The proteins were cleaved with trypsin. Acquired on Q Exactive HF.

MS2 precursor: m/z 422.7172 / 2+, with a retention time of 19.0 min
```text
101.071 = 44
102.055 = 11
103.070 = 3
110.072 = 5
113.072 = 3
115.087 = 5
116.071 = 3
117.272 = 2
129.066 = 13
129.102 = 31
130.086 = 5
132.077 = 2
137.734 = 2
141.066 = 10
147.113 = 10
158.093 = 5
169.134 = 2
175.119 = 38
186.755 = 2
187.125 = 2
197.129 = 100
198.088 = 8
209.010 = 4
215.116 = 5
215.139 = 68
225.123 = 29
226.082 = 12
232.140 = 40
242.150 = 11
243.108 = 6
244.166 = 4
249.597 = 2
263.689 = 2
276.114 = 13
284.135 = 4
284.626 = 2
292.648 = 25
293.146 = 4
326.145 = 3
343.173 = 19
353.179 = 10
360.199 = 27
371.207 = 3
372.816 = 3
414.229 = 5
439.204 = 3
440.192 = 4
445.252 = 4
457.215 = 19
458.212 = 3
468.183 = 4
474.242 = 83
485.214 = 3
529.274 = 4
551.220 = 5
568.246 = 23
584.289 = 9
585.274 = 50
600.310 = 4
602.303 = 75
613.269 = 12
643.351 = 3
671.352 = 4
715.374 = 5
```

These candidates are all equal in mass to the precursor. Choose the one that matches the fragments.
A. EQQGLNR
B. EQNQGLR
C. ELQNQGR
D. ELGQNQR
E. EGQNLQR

C - ELQNQGR. b and y ions matched to peaks: 2 for A, 2 for B, 5 for C, 3 for D and 2 for E.

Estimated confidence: very high
Annotated peaks:
175.119	y1
232.140	y2
360.199	y3
474.242	y4
602.303	y5
158.093	y1-NH3
215.116	y2-NH3
343.173	y3-NH3
457.215	y4-NH3
585.274	y5-NH3
225.123	b2-H2O
353.179	b3-H2O
102.055	a1
215.139	a2
242.150	int(LQ)
243.108	int(QN)
101.071	imm(Q)